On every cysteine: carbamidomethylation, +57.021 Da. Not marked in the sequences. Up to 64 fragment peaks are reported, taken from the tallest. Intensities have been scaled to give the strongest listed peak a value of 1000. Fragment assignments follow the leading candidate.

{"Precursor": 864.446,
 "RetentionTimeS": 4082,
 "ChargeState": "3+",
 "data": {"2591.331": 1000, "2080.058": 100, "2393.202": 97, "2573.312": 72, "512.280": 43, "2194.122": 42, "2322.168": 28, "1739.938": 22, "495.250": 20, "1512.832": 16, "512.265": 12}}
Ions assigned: 495.250 b5-NH3 | 512.280 b5 | 1739.938 y15 | 2080.058 y18 | 2194.122 y19 | 2322.168 y20 | 2393.202 y21 | 2591.331 parent
Putative peptide: VVAQNPNEPEFHQAVKEVLDSLK (confidence 60%)
Precursor neutral mass: 2590.316 Da

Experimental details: Digestion protease: trypsin.